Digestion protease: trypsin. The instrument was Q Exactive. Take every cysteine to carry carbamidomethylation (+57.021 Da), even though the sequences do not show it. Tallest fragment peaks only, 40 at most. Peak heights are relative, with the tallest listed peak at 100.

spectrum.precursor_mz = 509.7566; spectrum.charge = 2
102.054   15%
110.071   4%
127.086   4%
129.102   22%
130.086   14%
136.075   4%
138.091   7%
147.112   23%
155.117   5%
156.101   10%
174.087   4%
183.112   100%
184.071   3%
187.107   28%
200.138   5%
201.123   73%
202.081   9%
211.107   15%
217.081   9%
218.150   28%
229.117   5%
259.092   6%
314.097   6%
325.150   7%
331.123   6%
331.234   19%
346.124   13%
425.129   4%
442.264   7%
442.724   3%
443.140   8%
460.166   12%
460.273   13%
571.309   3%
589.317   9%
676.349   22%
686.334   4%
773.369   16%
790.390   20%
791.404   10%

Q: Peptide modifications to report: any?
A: No.

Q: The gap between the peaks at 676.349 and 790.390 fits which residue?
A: The step is 114.041; asparagine (N) has residue mass 114.043 and matches it.

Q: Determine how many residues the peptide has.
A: Residues: 9.

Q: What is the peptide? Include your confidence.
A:
1. EVNSEELAK [0.99]

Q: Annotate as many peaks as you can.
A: y1 147.11, y2 218.15, y3 331.23, y4 460.27, y5 589.32, y6 676.35, y7 790.39, b2 229.12, y1-H2O 129.10, y1-NH3 130.09, y2-H2O 200.14, y4-H2O 442.26, y5-H2O 571.31, y7-NH3 773.37, b2-H2O 211.11, b3-H2O 325.15, a1 102.05, a2 201.12, internal-NS-CO 174.09, internal-NS-H2O 184.07, internal-NS 202.08, internal-SE 217.08, internal-EE 259.09, internal-NSE 331.12, internal-SEE 346.12, internal-NSEE 460.17

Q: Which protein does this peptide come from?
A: Flagellar motor switch protein FliG (HMPREF9195_02249, A0AA87TE21, Treponema medium), residues 273 to 281.

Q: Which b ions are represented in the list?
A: b2.

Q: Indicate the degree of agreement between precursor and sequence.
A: The m/z should be 509.7562 in theory, so the error is +0.8 ppm.